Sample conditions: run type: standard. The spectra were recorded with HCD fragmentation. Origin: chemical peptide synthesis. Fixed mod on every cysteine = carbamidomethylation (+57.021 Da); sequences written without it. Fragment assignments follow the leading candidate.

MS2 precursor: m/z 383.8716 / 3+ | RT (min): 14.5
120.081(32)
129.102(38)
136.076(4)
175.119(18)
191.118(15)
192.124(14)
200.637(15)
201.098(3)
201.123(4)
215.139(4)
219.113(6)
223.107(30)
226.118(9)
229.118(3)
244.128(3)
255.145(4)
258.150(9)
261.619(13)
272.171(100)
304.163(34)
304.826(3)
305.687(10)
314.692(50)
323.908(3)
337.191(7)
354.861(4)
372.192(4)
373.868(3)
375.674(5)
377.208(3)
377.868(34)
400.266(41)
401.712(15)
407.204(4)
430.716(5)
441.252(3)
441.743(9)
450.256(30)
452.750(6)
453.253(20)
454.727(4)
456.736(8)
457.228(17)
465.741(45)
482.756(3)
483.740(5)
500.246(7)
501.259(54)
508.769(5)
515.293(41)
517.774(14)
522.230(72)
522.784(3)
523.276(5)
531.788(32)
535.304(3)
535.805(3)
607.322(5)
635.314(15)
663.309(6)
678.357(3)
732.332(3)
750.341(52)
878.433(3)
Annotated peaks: y1+ +R 175.119, y2+ +P 272.171, y3+ +K 400.266, y3++ 200.637, y4+ +D 515.293, y4++ 258.150, y5++ +L 314.692, y7++ +RD 450.256, y8++ +Y 531.788, y8+++ 354.861, b3+ +SYR 407.204, b4+ +D 522.230, b4++ 261.619, b5+ +L 635.314, b6+ +D 750.341, b6++ 375.674, b7+ +K 878.433, y2-NH3+ 255.145, y3-NH3++ 192.124, y5-H2O++ 305.687, y7-H2O++ 441.252, y7-NH3++ 441.743, y8-H2O++ 522.784, y8-NH3++ 523.276, b6-H2O+ 732.332, b7-H2O++ 430.716, a2+ 223.107, a5+ 607.322, parent-H2O+++ 377.868, DL-CO internal 201.123, DL internal 229.118, DK internal 244.128, RDLD internal 500.246, Y immonium 136.076
Likeliest peptide: SYRDLDKPR - almost certain
PTMs: none
Elemental formula: C49H80N16O16
Monoisotopic mass: 1148.5938 Da
Precursor error: -0.7 ppm
Bond coverage: 8 of 8
Stretches of unproven order: none